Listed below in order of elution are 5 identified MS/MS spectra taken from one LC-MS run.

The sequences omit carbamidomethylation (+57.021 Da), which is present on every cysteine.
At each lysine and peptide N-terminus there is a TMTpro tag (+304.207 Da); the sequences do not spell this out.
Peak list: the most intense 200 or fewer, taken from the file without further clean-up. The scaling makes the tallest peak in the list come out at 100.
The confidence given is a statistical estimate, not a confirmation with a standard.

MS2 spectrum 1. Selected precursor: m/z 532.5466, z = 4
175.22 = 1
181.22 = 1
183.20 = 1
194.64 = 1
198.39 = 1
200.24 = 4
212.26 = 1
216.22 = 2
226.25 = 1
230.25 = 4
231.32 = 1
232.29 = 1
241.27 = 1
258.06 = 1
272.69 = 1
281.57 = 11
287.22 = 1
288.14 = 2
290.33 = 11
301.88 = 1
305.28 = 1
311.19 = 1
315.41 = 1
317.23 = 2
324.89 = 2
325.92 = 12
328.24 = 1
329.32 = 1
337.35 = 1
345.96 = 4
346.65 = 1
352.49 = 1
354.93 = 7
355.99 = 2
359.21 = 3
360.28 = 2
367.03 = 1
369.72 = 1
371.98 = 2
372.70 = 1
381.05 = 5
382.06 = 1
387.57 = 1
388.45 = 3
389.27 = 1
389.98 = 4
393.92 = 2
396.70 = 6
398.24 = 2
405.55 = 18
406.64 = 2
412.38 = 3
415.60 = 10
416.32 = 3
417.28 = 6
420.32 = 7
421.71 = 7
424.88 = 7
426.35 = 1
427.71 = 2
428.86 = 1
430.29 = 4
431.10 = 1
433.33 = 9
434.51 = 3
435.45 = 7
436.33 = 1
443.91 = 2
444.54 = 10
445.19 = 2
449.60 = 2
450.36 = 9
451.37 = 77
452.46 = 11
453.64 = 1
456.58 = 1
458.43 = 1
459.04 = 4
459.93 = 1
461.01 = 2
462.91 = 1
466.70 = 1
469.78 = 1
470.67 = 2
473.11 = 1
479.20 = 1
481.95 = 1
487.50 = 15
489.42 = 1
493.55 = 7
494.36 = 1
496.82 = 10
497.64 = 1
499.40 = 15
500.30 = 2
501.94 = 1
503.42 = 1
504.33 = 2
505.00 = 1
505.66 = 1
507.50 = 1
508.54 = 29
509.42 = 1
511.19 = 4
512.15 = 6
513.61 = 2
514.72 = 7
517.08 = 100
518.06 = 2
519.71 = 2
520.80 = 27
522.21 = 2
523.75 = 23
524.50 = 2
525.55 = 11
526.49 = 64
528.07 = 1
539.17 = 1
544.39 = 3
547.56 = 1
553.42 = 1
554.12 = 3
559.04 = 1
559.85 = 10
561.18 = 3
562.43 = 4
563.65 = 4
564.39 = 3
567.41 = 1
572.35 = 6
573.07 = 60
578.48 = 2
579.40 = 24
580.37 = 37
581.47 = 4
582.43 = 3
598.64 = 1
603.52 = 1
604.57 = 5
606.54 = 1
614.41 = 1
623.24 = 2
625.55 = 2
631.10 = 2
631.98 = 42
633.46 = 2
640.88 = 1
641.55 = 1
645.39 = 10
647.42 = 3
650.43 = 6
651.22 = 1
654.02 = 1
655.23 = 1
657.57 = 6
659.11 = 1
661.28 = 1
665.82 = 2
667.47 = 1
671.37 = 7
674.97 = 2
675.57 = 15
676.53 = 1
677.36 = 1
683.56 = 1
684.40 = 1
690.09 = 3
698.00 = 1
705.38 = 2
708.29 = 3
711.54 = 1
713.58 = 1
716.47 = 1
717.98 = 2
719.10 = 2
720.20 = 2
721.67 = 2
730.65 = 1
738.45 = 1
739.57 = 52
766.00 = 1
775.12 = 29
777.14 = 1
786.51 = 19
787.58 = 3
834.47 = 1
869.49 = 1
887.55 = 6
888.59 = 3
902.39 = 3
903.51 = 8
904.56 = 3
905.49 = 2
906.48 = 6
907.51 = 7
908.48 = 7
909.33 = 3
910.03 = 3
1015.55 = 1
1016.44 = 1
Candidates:
1. MRPGVACSVSQAQK	confident, 99%
Modified residues: only the fixed ones
Precursor error: -0.6 ppm
Matched intensity: 31%
Fragment assignments: 290.33 [y2++]; 325.92 [y3++]; 433.33 [y1-H2O+ or y5++]; 451.37 [y1+]; 452.46 [y1+ 13C]; 526.49 [y7++]; 564.39 [a2+]; 579.40 [y2+]; 631.98 [b9++]; 650.43 [y3+]; 675.57 [b10++]; 739.57 [b11++]; 775.12 [b12++]

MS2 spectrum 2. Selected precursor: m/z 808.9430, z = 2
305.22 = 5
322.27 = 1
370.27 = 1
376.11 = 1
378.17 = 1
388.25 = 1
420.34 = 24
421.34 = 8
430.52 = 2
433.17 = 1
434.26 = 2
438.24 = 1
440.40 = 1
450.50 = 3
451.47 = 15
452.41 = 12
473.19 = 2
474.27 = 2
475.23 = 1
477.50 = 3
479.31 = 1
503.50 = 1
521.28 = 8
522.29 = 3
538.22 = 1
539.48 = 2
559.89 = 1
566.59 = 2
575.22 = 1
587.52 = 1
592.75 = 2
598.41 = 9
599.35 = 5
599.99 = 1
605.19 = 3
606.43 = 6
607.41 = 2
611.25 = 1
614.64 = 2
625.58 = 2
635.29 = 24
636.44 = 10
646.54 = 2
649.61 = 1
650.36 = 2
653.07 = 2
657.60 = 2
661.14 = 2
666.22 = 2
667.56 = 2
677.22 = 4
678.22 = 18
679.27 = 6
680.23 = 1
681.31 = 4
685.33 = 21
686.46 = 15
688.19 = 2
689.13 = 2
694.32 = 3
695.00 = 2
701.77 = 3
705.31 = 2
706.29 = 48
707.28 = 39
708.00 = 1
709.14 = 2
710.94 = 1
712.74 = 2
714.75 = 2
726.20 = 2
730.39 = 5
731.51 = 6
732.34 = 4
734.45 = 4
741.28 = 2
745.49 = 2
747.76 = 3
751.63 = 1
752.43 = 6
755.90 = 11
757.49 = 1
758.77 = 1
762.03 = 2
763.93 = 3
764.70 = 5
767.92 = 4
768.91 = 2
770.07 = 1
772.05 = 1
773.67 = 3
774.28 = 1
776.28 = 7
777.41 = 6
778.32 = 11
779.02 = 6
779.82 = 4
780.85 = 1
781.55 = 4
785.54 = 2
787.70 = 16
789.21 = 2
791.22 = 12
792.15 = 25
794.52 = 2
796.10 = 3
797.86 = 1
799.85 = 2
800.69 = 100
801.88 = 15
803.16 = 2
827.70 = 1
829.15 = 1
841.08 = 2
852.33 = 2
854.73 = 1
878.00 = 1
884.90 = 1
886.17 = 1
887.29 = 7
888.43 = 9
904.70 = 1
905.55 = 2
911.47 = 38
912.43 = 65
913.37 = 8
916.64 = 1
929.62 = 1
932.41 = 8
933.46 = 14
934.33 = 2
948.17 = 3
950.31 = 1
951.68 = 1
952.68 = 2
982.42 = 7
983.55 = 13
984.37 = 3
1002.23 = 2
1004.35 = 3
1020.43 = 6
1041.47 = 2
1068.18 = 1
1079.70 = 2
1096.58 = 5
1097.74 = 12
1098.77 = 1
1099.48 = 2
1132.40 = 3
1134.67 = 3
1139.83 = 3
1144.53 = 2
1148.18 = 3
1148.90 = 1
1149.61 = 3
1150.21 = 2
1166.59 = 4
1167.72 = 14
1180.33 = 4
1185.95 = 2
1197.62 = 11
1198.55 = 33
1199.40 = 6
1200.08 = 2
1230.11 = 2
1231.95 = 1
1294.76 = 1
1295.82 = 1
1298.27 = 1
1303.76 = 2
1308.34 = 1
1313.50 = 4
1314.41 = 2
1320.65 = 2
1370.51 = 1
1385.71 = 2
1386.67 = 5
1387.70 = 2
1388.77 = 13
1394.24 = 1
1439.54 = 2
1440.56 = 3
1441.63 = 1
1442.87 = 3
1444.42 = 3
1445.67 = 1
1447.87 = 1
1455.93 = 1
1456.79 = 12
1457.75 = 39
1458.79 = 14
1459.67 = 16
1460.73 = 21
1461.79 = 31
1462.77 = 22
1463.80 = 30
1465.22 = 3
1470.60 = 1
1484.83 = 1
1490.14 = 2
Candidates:
1. DTNAPESFK	confident, 99%
Modified residues: only the fixed ones
Precursor error: +0.7 ppm
Matched intensity: 20%
Fragment assignments: 420.34 [b1+]; 421.34 [b1+ 13C]; 451.47 [y1+]; 521.28 [b2+]; 522.29 [b2+ 13C]; 598.41 [y2+]; 635.29 [b3+]; 636.44 [b3+ 13C]; 685.33 [y3+]; 706.29 [b4+]; 911.47 [y5+]; 932.41 [b6+]; 982.42 [y6+]; 1096.58 [y7+]; 1166.59 [b8+]; 1197.62 [y8+]

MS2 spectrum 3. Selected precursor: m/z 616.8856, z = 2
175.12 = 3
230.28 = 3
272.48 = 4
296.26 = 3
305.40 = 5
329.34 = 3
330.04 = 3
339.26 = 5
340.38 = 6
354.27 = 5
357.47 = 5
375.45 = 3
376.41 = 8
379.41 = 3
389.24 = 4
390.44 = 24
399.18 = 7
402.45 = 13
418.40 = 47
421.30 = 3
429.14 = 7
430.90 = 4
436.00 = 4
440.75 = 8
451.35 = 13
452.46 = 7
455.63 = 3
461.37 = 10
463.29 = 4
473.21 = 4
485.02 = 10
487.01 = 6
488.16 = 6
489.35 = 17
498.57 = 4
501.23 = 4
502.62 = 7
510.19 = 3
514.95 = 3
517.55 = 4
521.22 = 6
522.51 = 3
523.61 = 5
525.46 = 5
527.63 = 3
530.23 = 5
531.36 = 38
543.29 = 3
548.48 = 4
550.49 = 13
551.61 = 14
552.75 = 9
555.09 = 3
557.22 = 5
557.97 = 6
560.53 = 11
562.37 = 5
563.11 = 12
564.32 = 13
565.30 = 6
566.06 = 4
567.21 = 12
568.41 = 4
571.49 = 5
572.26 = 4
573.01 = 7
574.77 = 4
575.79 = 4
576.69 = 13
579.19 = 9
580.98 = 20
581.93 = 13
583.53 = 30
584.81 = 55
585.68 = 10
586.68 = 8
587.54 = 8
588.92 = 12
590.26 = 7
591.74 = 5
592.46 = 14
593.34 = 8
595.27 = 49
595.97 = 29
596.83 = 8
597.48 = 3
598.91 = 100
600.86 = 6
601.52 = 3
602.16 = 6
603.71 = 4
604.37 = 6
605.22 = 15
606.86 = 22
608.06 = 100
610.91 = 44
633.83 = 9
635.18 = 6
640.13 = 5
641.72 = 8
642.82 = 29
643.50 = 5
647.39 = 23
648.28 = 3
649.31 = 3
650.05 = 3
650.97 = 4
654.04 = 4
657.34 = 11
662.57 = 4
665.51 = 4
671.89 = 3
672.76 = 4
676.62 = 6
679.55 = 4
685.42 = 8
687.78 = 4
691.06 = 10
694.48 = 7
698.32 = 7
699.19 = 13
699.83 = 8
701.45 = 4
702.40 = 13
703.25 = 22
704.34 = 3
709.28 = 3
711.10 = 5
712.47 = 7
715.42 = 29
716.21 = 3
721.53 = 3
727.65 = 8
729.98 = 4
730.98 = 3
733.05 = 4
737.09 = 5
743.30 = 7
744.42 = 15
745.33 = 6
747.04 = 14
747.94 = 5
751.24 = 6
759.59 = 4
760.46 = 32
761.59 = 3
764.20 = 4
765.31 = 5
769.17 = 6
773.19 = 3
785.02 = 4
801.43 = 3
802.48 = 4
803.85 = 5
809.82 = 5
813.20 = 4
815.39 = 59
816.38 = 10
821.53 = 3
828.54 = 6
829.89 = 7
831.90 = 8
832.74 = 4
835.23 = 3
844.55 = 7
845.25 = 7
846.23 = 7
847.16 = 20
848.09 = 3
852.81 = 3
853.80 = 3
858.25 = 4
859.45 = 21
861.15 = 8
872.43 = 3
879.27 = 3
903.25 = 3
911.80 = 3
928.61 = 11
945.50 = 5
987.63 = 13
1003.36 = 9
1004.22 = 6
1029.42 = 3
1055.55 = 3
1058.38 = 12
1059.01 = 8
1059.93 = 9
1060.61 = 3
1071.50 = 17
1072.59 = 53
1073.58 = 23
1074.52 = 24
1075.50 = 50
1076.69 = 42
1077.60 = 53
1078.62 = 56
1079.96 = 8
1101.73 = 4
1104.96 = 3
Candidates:
1. IASAIVQAR	confident, 99%
Modified residues: only the fixed ones
Precursor error: -0.5 ppm
Matched intensity: 17%
Fragment assignments: 175.12 [y1+]; 418.40 [b1+]; 461.37 [a2+]; 473.21 [y4+]; 489.35 [b2+]; 608.06 [precursor-H2O++]; 647.39 [b4+]; 648.28 [b4+ 13C]; 657.34 [y6+]; 744.42 [y7+]; 745.33 [y7+ 13C]; 760.46 [b5+]; 761.59 [b5+ 13C]; 815.39 [y8+]; 816.38 [y8+ 13C]; 859.45 [b6+]; 987.63 [b7+]

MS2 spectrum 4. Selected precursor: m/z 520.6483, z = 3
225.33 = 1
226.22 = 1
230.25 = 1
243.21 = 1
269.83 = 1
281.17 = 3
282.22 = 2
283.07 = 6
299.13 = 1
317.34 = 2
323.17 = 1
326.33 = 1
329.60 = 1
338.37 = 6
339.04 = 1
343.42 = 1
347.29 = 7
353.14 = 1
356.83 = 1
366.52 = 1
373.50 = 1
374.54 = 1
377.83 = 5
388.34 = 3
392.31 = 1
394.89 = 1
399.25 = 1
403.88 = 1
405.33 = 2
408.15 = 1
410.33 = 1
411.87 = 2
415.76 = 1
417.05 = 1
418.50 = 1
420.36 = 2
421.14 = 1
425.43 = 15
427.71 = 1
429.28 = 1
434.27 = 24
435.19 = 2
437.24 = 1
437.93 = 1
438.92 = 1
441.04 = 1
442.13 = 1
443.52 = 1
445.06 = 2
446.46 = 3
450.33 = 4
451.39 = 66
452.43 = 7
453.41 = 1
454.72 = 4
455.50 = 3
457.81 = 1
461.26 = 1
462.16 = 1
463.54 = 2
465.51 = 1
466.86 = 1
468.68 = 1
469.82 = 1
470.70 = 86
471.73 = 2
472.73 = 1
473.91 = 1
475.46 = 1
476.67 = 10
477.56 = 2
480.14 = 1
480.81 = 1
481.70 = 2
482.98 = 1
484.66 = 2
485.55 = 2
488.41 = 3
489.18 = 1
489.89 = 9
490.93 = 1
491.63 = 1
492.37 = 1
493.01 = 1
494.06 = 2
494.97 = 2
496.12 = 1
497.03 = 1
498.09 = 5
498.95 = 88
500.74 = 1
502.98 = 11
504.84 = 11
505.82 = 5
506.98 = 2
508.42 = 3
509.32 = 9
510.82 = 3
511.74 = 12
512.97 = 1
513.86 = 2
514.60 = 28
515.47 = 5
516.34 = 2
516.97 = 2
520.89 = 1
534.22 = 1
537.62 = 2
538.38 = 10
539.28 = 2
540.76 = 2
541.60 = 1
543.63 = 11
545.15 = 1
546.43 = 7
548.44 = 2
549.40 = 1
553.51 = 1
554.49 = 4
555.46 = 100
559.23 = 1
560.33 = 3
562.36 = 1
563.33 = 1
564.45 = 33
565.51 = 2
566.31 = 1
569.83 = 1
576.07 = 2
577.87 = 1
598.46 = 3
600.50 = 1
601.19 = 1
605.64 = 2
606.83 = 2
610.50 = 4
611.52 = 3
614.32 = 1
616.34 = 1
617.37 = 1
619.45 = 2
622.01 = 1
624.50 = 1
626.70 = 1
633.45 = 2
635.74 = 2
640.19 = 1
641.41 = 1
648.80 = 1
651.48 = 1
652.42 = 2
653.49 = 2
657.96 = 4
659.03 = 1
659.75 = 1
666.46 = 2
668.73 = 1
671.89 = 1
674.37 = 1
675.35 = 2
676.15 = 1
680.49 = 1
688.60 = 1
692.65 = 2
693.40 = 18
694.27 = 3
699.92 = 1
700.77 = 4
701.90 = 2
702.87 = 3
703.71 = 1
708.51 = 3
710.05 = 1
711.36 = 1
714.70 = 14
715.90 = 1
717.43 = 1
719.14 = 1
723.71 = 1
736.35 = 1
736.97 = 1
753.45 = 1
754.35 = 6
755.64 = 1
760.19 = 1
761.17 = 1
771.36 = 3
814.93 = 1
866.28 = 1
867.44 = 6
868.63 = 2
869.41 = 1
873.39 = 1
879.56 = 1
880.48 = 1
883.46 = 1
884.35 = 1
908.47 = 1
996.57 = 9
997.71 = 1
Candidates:
1. FSNTLELK	confident, 99%
Modified residues: only the fixed ones
Precursor error: +0.9 ppm
Matched intensity: 38%
Fragment assignments: 425.43 [b5-H2O++]; 434.27 [b5++ or y1-NH3+]; 451.39 [y1+]; 489.89 [b6-H2O++]; 498.95 [b6++]; 511.74 [y6++]; 514.60 [precursor-H2O+++]; 564.45 [y2+]; 565.51 [y2+ 13C]; 693.40 [y3+]; 694.27 [y3+ 13C]; 754.35 [b4+]; 867.44 [b5+]; 868.63 [b5+ 13C]; 996.57 [b6+]; 997.71 [b6+ 13C]

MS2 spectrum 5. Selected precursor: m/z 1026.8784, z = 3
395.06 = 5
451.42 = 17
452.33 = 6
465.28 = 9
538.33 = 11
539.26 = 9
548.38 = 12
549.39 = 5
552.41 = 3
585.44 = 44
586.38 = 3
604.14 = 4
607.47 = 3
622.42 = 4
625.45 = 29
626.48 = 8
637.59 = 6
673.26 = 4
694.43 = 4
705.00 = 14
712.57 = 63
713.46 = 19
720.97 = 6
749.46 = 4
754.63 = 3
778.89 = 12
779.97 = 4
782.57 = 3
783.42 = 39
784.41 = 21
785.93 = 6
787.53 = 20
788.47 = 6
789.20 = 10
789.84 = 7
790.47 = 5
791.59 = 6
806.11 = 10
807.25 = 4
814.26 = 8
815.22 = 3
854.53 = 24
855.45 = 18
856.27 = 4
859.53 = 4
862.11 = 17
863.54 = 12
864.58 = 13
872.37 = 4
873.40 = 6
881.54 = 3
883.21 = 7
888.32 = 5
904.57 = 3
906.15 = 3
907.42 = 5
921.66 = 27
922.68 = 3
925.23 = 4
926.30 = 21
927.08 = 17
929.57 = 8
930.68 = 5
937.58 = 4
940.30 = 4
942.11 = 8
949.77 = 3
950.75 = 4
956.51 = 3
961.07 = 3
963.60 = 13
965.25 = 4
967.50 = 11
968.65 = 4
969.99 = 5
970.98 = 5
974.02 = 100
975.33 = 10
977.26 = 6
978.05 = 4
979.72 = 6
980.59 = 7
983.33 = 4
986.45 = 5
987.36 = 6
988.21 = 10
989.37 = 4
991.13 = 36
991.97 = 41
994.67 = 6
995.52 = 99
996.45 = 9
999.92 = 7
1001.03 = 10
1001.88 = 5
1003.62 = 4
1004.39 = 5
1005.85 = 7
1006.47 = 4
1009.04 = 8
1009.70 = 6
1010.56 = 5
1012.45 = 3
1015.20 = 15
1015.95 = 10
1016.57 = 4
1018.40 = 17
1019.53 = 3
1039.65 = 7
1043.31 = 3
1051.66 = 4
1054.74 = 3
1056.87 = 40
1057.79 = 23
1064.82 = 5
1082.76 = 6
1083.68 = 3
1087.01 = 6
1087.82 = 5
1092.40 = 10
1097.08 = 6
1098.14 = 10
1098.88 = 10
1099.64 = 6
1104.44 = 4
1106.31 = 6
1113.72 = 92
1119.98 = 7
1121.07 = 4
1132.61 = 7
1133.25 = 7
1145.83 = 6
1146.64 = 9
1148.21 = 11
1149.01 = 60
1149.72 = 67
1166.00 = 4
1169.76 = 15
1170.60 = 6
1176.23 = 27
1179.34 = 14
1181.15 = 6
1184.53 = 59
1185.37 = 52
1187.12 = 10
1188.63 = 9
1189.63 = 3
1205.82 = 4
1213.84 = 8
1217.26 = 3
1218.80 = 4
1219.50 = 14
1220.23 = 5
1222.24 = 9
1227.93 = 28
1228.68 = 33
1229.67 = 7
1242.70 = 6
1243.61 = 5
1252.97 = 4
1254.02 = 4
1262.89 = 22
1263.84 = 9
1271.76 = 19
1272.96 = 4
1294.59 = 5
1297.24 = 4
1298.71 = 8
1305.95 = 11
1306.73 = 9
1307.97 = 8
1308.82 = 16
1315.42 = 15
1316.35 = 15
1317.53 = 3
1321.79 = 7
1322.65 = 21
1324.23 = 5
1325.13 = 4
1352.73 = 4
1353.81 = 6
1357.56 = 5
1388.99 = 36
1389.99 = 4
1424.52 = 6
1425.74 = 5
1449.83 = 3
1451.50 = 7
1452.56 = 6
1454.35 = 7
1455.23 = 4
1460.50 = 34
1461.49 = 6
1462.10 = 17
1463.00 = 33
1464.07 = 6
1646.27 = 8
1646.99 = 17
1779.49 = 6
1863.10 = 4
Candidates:
1. CPARPPPSGSQGLLEEMLAASSSK	confident, 99%
Modified residues: only the fixed ones
Precursor error: -0.0 ppm
Matched intensity: 25%
Fragment assignments: 451.42 [y1+]; 452.33 [y1+ 13C]; 465.28 [b1+]; 538.33 [y2+]; 625.45 [y3+]; 626.48 [y3+ 13C]; 712.57 [y4+]; 713.46 [y4+ 13C]; 783.42 [y5+]; 784.41 [y5+ 13C]; 854.53 [y6+]; 862.11 [b14++]; 967.50 [y7+]; 968.65 [y7+ 13C]; 991.13 [b16++]; 1056.87 [b17++]; 1098.88 [y8+]; 1149.01 [b19++]; 1149.72 [b8-H2O+]; 1184.53 [b20++]; 1227.93 [b21++ or y9+]; 1305.95 [b23-H2O++]

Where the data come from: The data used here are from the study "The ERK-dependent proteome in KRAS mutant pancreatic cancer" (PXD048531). Species: Homo sapiens. The study maps ERK-dependent protein and phosphosite changes in KRAS mutant pancreatic cancer cell lines treated with the selective ERK1/2 inhibitor SCH772984 or DMSO for 1 and 24 h. Each cell line forms one TMTpro 16-plex set (quadruplicates per condition and time), fractionated by high-pH reversed phase and analysed for global proteome and Fe-NTA/TiO2-enriched phosphoproteome. Conditions of this sample: material: cultured cells; health: pancreatic ductal adenocarcinoma (KRAS mutant); extract: total peptides (global proteome); multiplexed conditions: SCH772984 1 uM vs vehicle (DMSO), 1 h and 24 h; fraction: 15. The digest was prepared with trypsin. The mass spectrometer used was Orbitrap Fusion Lumos, with CID as the fragmentation method. Fragment tolerance: 0.5 m/z.